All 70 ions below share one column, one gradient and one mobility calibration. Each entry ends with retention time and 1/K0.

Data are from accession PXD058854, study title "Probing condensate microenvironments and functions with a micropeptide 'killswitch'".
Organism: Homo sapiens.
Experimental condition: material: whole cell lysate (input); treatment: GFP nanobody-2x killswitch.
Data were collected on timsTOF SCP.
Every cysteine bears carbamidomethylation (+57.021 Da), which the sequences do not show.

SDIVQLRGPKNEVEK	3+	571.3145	20.5	0.860
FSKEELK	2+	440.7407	12.7	0.799
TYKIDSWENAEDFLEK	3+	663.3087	42.9	0.833
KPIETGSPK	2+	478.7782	13.8	0.858
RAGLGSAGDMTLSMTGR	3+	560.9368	30.8	0.858
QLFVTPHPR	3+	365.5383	24.0	0.701
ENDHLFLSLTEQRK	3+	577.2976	33.1	0.863
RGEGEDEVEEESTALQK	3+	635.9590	20.5	0.887
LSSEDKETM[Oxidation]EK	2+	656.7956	10.6	0.942
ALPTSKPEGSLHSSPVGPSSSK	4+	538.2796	19.3	0.855
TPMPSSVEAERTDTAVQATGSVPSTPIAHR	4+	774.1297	30.6	1.018
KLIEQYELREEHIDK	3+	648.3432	23.5	0.889
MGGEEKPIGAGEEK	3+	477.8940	13.0	0.802
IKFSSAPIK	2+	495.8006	25.3	0.848
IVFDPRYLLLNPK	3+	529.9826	52.8	0.823
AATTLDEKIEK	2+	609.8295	16.5	0.978
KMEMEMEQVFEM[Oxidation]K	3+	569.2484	36.4	0.822
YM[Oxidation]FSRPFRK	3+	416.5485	18.8	0.701
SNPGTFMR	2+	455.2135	18.8	0.762
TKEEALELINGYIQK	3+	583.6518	41.3	0.822
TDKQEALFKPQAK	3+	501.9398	16.5	0.837
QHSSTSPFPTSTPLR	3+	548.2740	27.8	0.852
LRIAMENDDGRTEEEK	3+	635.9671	18.9	0.889
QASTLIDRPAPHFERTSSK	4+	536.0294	20.8	0.860
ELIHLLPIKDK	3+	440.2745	36.7	0.731
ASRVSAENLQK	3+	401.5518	12.3	0.695
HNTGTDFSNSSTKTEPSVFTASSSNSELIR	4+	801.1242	33.2	1.058
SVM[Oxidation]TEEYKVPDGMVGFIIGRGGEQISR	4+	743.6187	46.1	1.005
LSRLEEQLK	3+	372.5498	18.9	0.703
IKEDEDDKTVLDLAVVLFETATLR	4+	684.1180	63.8	0.941
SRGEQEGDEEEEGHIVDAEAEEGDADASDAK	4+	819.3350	21.2	1.004
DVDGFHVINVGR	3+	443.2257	35.1	0.741
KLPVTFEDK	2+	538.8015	25.3	0.877
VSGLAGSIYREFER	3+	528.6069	39.9	0.805
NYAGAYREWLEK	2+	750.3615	31.6	1.048
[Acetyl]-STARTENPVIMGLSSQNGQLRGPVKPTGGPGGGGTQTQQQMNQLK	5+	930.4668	38.1	1.150
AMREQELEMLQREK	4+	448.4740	24.9	0.748
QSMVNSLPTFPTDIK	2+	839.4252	44.5	1.077
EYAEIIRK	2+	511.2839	18.0	0.866
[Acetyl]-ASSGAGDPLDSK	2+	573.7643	21.0	0.907
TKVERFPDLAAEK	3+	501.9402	23.6	0.816
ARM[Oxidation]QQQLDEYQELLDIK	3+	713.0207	41.8	0.919
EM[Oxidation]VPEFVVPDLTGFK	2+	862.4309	53.8	1.082
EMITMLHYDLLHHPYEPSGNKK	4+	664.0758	37.8	0.886
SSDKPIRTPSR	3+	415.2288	11.2	0.781
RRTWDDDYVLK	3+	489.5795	24.2	0.801
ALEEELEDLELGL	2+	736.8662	59.7	1.012
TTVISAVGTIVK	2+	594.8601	40.2	0.913
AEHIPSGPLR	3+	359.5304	19.7	0.713
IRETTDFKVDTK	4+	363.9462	17.8	0.707
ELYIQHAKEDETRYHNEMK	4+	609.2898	19.0	0.887
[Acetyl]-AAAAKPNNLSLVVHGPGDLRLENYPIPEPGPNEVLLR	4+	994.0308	52.0	1.125
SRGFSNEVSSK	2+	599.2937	12.2	0.901
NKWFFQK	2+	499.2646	29.9	0.810
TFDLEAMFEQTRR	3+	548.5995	47.1	0.828
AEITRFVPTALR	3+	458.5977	36.4	0.787
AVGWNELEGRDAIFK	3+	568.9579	40.2	0.823
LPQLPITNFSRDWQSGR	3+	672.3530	46.6	0.870
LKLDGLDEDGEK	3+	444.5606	25.3	0.769
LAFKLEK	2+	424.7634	25.4	0.805
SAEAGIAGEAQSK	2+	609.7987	14.1	0.967
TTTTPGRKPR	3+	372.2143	10.1	0.684
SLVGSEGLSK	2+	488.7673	20.9	0.818
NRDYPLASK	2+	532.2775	13.7	0.868
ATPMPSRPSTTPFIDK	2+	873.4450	29.0	1.095
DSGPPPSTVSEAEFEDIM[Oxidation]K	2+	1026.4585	43.9	1.210
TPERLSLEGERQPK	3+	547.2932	17.0	0.852
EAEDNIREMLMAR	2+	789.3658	37.0	1.080
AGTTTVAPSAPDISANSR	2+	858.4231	24.7	1.082
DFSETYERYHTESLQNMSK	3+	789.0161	30.0	0.949